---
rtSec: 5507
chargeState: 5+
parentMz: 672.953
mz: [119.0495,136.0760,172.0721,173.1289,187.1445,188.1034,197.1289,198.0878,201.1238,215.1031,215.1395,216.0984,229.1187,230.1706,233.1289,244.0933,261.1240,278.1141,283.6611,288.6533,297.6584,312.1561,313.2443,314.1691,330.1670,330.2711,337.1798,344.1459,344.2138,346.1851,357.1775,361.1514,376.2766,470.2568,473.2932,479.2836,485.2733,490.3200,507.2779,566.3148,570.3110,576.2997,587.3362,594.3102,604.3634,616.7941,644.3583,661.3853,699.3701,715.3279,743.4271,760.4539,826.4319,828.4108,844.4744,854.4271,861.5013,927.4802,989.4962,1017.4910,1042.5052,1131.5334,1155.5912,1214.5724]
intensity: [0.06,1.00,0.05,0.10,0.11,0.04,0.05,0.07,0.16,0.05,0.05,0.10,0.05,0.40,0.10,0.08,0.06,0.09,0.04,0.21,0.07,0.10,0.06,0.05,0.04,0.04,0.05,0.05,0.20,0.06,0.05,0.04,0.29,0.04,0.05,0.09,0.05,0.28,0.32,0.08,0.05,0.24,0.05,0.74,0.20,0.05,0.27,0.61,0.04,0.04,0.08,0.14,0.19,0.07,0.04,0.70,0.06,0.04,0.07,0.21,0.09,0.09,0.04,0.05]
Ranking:
1. NYSPYYNTIDDLK[+229.1629]DQIVDLTVGNNK[+229.1629]	0.90
PTMs: a TMT 6/10/11-plex tag on K13 and a TMT 6/10/11-plex tag on K25 | Share of listed intensity explained: 43% | Bond coverage: 7 of 24 | Protein match: Keratin, type I cytoskeletal 9 (KRT9, P35527) | Residues: 200-224 | Precursor neutral mass: 3359.729 Da | Order not shown by the fragments: N1-Y2, S3-L19
Peak annotations:
376.2766 y1
490.3200 y2
604.3634 y3
661.3853 y4
760.4539 y5
861.5013 y6
278.1141 b2
473.2932 y2-NH3
587.3362 y3-NH3
644.3583 y4-NH3
743.4271 y5-NH3
844.4744 y6-NH3
479.2836 y7-NH3++
312.1561 internal TID-H2O
330.1670 internal TID
344.1459 internal IDD
357.1775 internal DQI
136.0760 Y immonium
230.1706 cleaved tag

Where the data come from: Organism: Drosophila melanogaster. Experimental condition: extract: iPOND streptavidin pull-down of EdU-labelled nascent chromatin; multiplexed conditions: EdU pulse and thymidine chase replicates. The sample was digested using trypsin. Tandem mass spectra were obtained by HCD.